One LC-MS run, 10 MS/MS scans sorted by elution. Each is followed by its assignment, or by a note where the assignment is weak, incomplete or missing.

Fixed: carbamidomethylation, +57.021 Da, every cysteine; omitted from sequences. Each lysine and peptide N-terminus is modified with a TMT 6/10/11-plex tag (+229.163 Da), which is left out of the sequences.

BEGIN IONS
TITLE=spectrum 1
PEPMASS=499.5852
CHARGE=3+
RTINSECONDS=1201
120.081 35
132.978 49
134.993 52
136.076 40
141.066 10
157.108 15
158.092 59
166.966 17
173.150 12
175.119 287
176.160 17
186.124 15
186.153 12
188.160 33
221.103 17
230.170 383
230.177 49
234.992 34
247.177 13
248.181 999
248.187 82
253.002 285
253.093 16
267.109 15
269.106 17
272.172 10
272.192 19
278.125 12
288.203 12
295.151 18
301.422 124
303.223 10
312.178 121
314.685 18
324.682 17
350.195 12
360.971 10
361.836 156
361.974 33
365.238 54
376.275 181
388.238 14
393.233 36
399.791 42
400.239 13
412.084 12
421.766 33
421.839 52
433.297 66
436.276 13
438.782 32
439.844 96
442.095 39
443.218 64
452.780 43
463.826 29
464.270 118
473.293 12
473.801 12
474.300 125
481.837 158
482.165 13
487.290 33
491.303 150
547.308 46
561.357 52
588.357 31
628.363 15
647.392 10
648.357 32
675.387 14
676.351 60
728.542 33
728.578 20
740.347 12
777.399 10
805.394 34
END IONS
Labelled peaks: {"376.275": "y1", "491.303": "y2", "628.363": "y3", "314.685": "y3++", "393.233": "b1", "464.270": "b2", "740.347": "b4", "473.293": "y2-H2O", "547.308": "b3-CH4SO", "676.351": "b4-CH4SO", "805.394": "b5-CH4SO", "365.238": "a1", "436.276": "a2", "136.076": "imm(Y)", "230.170": "whole tag"}
Peptide call: YAM(ox)EEHDK
How sure: 0.90
Modified residues: oxidation on M3 | Measured neutral mass: 1495.734 Da | Order not shown by the fragments: M3-E4

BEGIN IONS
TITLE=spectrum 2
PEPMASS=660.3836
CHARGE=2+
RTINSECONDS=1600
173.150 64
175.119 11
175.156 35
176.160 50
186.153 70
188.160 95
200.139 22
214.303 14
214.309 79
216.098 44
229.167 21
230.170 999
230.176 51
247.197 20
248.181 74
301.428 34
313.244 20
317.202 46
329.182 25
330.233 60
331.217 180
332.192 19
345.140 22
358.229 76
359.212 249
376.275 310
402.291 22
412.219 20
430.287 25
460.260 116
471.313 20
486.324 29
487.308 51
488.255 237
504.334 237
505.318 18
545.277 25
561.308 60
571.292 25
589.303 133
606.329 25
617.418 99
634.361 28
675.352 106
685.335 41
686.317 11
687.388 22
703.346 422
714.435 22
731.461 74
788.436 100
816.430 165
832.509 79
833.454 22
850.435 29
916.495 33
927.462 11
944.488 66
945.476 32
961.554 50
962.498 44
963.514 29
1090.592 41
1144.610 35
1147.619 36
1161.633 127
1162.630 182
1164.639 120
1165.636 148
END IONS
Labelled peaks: {"376.275": "y1", "504.334": "y2", "617.418": "y3", "731.461": "y4", "832.509": "y5", "961.554": "y6", "359.212": "b1", "488.255": "b2", "589.303": "b3", "703.346": "b4", "816.430": "b5", "944.488": "b6", "486.324": "y2-H2O", "487.308": "y2-NH3", "714.435": "y4-NH3", "571.292": "b3-H2O", "685.335": "b4-H2O", "686.317": "b4-NH3", "927.462": "b6-NH3", "331.217": "a1", "460.260": "a2", "561.308": "a3", "675.352": "a4", "788.436": "a5", "916.495": "a6", "216.098": "internal TN", "329.182": "internal TNI", "345.140": "internal ETN", "230.170": "whole tag"}
Peptide call: EETNIQK
How sure: 0.99
Modified residues: only the fixed ones | Measured neutral mass: 1318.753 Da | Order not shown by the fragments: none
Probable co-eluting peptide: QLSEEEK, 2+, precursor 660.87. Ions: b2 471.313, y2 505.318, y3 634.361, b4 687.388, y5 850.435, b6 945.476, y6 963.514

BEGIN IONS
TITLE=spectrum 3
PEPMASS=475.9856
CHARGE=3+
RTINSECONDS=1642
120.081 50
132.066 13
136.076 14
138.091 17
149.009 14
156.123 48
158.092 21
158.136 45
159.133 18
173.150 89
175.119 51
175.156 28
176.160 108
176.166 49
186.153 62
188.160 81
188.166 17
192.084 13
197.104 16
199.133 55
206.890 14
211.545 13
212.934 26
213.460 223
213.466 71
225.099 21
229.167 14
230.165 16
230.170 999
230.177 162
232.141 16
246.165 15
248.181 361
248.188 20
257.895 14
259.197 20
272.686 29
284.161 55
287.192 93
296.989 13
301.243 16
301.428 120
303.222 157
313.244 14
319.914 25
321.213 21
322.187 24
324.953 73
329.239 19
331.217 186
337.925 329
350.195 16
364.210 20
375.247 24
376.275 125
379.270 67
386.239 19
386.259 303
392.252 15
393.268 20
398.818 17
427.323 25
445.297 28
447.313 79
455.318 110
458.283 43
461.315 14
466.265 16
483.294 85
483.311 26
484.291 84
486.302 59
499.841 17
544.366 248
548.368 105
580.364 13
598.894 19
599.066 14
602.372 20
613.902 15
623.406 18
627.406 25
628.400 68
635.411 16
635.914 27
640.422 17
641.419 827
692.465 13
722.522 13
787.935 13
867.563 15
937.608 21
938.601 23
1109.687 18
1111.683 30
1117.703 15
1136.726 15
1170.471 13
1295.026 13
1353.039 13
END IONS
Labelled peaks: {"376.275": "y1", "447.313": "y2", "544.366": "y3", "272.686": "y3++", "641.419": "y4", "321.213": "y4++", "499.841": "y5++", "548.368": "y6++", "331.217": "b1", "393.268": "b3++", "623.406": "y4-H2O", "303.222": "a1", "230.170": "whole tag"}
Peptide call: TPKPPAK
How sure: 0.99
Modified residues: only the fixed ones | Measured neutral mass: 1424.935 Da | Order not shown by the fragments: none

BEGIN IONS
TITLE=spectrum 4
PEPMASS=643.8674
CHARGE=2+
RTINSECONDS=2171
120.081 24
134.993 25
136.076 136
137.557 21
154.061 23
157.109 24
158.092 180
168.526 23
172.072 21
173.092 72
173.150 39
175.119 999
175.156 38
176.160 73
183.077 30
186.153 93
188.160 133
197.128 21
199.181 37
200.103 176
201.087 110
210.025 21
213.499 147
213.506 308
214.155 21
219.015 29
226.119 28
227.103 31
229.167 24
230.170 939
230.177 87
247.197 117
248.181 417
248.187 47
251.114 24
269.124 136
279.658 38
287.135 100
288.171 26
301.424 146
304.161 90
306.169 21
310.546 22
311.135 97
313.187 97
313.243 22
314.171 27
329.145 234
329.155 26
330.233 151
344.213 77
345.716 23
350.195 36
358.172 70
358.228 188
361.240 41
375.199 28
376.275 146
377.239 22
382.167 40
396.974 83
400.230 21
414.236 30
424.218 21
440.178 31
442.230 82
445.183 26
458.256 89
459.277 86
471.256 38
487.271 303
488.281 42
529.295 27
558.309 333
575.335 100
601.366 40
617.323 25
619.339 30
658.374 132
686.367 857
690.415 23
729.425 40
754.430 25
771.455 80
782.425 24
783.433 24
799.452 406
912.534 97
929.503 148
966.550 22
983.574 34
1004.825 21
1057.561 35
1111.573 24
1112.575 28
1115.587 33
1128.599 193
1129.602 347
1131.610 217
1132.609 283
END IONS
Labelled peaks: {"175.119": "y1", "304.161": "y2", "375.199": "y3", "488.281": "y4", "601.366": "y5", "729.425": "y6", "929.503": "y8", "358.228": "b1", "487.271": "b2", "558.309": "b3", "686.367": "b4", "799.452": "b5", "912.534": "b6", "983.574": "b7", "157.109": "y1-H2O", "158.092": "y1-NH3", "287.135": "y2-NH3", "358.172": "y3-NH3", "471.256": "y4-NH3", "783.433": "y7-NH3", "782.425": "b5-NH3", "966.550": "b7-NH3", "330.233": "a1", "459.277": "a2", "658.374": "a4", "771.455": "a5", "311.135": "internal EAQ-H2O", "313.187": "internal AQL", "314.171": "internal LAE", "329.145": "internal EAQ", "442.230": "internal EAQL", "230.170": "whole tag"}
Peptide call: QEAQLLAER
How sure: 0.99
Modified residues: only the fixed ones | Measured neutral mass: 1285.720 Da | Order not shown by the fragments: none

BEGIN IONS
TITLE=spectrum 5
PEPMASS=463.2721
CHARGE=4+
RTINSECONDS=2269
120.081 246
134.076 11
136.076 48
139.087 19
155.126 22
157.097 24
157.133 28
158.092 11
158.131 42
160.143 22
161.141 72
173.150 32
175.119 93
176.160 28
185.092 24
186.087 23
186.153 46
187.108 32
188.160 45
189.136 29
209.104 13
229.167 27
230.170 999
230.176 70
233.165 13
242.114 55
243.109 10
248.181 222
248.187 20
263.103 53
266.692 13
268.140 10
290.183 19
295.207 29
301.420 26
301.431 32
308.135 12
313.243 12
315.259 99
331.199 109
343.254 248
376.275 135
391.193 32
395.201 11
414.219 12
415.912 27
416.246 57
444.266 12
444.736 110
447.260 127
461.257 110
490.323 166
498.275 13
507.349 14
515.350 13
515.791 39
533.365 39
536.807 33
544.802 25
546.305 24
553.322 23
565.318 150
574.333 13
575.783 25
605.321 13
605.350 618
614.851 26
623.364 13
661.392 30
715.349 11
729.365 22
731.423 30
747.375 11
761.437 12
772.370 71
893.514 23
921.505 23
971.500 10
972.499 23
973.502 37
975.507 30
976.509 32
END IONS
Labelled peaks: {"376.275": "y1", "266.692": "y2++", "623.364": "y9++", "415.912": "y9+++", "343.254": "b1", "490.323": "b2", "605.350": "b3", "761.437": "b5", "515.350": "y2-NH3", "731.423": "y4-NH3", "444.266": "y5-NH3++", "536.807": "y7-NH3++", "565.318": "y8-NH3++", "614.851": "y9-NH3++", "315.259": "a1", "243.109": "internal GGQ", "120.081": "imm(F)", "230.170": "whole tag"}
Peptide call: LFDVGGQRSERK
How sure: 0.98
Modified residues: only the fixed ones | Measured neutral mass: 1849.059 Da | Order not shown by the fragments: V4-G5, G6-E10

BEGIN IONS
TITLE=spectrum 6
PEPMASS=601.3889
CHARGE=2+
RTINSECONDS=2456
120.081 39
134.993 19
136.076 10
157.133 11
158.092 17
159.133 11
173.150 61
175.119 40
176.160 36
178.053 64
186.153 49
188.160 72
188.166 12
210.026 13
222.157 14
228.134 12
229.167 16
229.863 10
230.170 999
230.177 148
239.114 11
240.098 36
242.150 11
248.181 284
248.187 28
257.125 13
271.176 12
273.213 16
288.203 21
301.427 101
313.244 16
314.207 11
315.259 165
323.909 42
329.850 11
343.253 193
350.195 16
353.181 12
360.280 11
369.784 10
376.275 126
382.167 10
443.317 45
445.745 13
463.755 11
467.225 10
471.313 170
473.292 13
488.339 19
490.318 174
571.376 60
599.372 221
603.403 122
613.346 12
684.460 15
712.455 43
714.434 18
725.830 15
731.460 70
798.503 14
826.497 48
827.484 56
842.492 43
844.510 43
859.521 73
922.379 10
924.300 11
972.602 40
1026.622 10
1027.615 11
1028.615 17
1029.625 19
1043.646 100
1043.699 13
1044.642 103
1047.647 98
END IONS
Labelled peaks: {"376.275": "y1", "490.318": "y2", "603.403": "y3", "731.460": "y4", "471.313": "b3", "599.372": "b4", "712.455": "b5", "826.497": "b6", "473.292": "y2-NH3", "714.434": "y4-NH3", "273.213": "a1", "443.317": "a3", "571.376": "a4", "684.460": "a5", "798.503": "a6", "230.170": "whole tag"}
Peptide call: AAVQLNK
How sure: 0.80
Measured neutral mass: 1200.763 Da

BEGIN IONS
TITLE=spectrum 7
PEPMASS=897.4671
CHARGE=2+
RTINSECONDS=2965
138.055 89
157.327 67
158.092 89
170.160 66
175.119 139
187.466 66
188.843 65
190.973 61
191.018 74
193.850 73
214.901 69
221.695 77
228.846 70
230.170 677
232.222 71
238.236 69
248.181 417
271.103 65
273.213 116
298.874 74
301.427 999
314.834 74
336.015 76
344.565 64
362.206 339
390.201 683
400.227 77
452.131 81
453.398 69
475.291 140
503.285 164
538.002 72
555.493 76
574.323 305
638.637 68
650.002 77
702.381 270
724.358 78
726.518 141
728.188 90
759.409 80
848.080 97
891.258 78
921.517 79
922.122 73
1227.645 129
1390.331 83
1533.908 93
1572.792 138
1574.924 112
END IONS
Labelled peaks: {"175.119": "y1", "759.409": "y7", "390.201": "b1", "503.285": "b2", "574.323": "b3", "702.381": "b4", "158.092": "y1-NH3", "1227.645": "y12-CH4SO", "362.206": "a1", "475.291": "a2", "230.170": "whole tag"}
Peptide call: CIAQM(ox)VSSQAANIR
How sure: 0.90
Modified residues: oxidation on M5 | Measured neutral mass: 1792.920 Da | Order not shown by the fragments: M5-S7, S8-I13

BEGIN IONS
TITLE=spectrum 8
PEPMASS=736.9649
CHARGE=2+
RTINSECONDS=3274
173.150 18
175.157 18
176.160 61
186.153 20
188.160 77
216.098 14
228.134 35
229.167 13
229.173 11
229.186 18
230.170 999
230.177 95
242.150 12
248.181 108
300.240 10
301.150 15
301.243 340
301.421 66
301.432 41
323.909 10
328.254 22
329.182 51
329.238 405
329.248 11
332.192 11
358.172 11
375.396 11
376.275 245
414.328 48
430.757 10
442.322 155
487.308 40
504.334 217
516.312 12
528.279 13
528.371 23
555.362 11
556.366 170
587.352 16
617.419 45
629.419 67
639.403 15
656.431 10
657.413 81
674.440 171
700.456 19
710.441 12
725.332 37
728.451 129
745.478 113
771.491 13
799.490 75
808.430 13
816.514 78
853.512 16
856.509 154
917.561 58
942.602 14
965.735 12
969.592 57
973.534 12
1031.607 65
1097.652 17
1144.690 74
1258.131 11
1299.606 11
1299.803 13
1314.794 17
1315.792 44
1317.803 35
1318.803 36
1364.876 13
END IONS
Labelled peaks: {"376.275": "y1", "504.334": "y2", "617.419": "y3", "674.440": "y4", "745.478": "y5", "816.514": "y6", "917.561": "y7", "1031.607": "y8", "1144.690": "y9", "329.238": "b1", "442.322": "b2", "556.366": "b3", "657.413": "b4", "728.451": "b5", "799.490": "b6", "856.509": "b7", "969.592": "b8", "1097.652": "b9", "487.308": "y2-NH3", "656.431": "y4-H2O", "639.403": "b4-H2O", "710.441": "b5-H2O", "301.243": "a1", "414.328": "a2", "528.371": "a3", "629.419": "a4", "700.456": "a5", "771.491": "a6", "216.098": "internal NT", "228.134": "internal LN", "242.150": "internal IQ", "301.150": "internal TAAG", "329.182": "internal LNT", "358.172": "internal NTAA", "230.170": "whole tag"}
Peptide call: VLNTAAGIQK
How sure: 0.99
Modified residues: only the fixed ones | Measured neutral mass: 1471.915 Da | Order not shown by the fragments: none

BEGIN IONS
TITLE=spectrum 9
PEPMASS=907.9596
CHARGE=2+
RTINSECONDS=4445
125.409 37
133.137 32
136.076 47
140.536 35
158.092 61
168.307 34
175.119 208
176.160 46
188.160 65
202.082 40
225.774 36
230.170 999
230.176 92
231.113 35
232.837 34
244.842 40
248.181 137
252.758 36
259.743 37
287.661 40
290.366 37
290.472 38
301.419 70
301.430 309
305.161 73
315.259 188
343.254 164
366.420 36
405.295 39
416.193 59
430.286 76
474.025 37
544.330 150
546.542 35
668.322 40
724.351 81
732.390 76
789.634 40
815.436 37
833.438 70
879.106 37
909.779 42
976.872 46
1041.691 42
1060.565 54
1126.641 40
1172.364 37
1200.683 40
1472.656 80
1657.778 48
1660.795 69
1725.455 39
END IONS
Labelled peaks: {"175.119": "y1", "668.322": "y5", "1472.656": "y13", "343.254": "b1", "430.286": "b2", "544.330": "b3", "732.390": "b5", "833.438": "b6", "1060.565": "b8", "158.092": "y1-NH3", "305.161": "y2-NH3", "815.436": "b6-H2O", "315.259": "a1", "230.170": "whole tag"}
Peptide call: LSNMGTLNSSMQFR
How sure: 0.99
Modified residues: only the fixed ones | Measured neutral mass: 1813.905 Da | Order not shown by the fragments: M4-G5, L7-N8, S10-F13

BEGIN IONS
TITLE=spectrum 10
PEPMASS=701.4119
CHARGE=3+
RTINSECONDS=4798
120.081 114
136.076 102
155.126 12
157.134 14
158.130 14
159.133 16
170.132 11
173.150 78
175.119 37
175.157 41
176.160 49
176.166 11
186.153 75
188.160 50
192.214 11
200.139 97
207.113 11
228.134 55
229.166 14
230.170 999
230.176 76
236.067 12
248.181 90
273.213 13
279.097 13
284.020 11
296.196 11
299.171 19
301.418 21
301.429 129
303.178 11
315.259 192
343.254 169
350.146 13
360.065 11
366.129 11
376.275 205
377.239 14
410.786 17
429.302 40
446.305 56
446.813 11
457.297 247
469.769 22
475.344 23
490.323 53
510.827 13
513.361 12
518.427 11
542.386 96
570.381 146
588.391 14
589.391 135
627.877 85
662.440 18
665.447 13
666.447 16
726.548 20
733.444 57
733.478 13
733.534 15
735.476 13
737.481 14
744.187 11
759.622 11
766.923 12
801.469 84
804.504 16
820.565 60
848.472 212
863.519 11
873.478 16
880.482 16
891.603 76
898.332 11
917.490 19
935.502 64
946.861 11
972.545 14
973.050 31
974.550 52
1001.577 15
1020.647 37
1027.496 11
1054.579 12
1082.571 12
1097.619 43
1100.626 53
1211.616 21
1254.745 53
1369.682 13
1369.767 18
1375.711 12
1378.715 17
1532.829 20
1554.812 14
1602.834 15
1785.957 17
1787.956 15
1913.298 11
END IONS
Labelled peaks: {"376.275": "y1", "733.534": "y2", "820.565": "y3", "410.786": "y3++", "891.603": "y4", "446.305": "y4++", "1020.647": "y5", "510.827": "y5++", "1254.745": "y7", "627.877": "y7++", "1369.767": "y8", "1532.829": "y9", "766.923": "y9++", "880.482": "y11++", "343.254": "b1", "457.297": "b2", "570.381": "b3", "733.444": "b4", "848.472": "b5", "935.502": "b6", "1082.571": "b7", "1211.616": "b8", "1369.682": "b10", "917.490": "b6-H2O", "315.259": "a1", "429.302": "a2", "542.386": "a3", "1054.579": "a7", "200.139": "internal NL-CO", "228.134": "internal NL", "279.097": "internal YD", "366.129": "internal YDS", "120.081": "imm(F)", "136.076": "imm(Y)", "230.170": "whole tag"}
Peptide call: INLYDSFEASKK
How sure: 0.99
Modified residues: only the fixed ones | Measured neutral mass: 2101.214 Da | Order not shown by the fragments: none

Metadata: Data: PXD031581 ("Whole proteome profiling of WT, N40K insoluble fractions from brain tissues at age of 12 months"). Taxonomy: Mus musculus. Insoluble proteome of hippocampus from 12-month-old wild-type and N40K transgenic mice (splicing-related Alzheimer's disease model) was profiled to find protein changes in insoluble fractions. Samples were TMT-multiplexed and fractionated by basic pH reverse-phase chromatography before LC-MS/MS. Conditions of this sample: run type: fraction series; material: hippocampus; time: 12 months of age; extract: RIPA-insoluble fraction (8 M urea, 2% SDS); tmt mix: wild type and N40K transgenic; fraction: 25. Proteins were proteolysed with trypsin. The instrument was Q Exactive HF, and the fragmentation method was HCD.